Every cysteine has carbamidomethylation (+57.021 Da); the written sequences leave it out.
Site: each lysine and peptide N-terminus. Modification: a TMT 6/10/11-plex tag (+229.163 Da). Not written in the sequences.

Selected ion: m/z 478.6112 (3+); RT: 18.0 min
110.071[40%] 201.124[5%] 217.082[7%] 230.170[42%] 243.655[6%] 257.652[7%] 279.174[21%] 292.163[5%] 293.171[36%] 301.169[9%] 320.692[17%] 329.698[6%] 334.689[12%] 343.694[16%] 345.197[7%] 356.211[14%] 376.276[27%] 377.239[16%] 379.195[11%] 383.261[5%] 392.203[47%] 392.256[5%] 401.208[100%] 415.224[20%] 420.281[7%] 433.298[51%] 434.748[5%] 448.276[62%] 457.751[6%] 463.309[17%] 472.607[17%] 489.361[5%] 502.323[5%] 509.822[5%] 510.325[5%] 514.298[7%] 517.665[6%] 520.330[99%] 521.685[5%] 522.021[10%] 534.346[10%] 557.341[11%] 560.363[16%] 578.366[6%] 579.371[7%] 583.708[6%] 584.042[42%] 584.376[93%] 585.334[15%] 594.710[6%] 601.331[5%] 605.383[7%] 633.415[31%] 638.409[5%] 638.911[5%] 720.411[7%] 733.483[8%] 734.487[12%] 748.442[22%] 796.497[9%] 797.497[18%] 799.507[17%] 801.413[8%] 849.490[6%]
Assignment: FHSLDAASK
Confidence: 99%
Also possible: n/a
Molecular formula: C59[13C]8H106N14[15N]2O18
Precursor mass error: +2.6 ppm
Bond coverage: 8 of 8
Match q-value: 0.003
From protein: Centrosome-associated protein ALMS1 (ALMS1, Q8TCU4)
Protein positions: 3068-3076
Protein's organism: Homo sapiens
Residues whose order the peaks leave open: none
Identified fragments:
  230.17 tag ion
  110.07 imm(H)
  376.28 y1
  415.22 b5++
  472.61 p-H2O+++
  463.31 y2
  377.24 b1
  534.35 y3
  301.17 b3++
  257.65 b2++
  514.30 b2
  720.41 y5
  605.38 y4
  601.33 b3
  292.16 b3-H2O++

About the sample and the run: Source species: Homo sapiens. Sample conditions: material: sperm from semen; clinical group: normal. The peptides come from proteins digested with trypsin. Which instrument and fragmentation? Orbitrap Fusion and HCD.